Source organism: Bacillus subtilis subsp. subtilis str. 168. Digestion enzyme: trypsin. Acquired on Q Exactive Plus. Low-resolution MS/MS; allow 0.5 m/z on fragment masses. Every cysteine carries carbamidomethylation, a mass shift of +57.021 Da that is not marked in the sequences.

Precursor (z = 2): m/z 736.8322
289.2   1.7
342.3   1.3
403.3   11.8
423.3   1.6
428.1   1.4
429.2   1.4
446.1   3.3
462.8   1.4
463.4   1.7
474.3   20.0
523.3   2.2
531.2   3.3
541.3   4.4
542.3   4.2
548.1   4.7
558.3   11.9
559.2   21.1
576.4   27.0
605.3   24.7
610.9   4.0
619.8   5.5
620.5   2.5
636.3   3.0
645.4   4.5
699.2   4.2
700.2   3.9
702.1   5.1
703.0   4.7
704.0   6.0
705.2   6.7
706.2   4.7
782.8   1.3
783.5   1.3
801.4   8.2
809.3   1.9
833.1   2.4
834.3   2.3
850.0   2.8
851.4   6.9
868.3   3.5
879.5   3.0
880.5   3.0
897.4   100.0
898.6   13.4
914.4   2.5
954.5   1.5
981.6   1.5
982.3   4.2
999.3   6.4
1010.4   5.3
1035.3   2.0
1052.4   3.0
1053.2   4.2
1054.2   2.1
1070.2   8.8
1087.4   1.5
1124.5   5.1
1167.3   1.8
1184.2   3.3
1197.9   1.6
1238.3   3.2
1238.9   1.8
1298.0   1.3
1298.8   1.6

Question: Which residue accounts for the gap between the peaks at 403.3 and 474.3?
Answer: That is a gap of 71.0, so it matches alanine (A) (residue mass 71.0).

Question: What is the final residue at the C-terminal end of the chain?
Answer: R = arginine.

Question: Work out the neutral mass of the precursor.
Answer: The value is 1471.650 Da, the product of (m/z − 1.00728) and 2.

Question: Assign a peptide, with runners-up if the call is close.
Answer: SFNNIYEMANNR [99%]

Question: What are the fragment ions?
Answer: {"y2": 289.2, "y3": 403.3, "b4-NH3": 446.1, "y4": 474.3, "b5-H2O": 558.3, "b5-NH3": 559.2, "b5": 576.4, "y5": 605.3, "y10++": 619.8, "b7-NH3": 851.4, "b7": 868.3, "y7-H2O": 879.5, "y7-NH3": 880.5, "y7": 897.4, "y7 isotope": 898.6, "b8-NH3": 982.3, "b8": 999.3, "y8": 1010.4, "b9-H2O": 1052.4, "b9": 1070.2, "y9": 1124.5}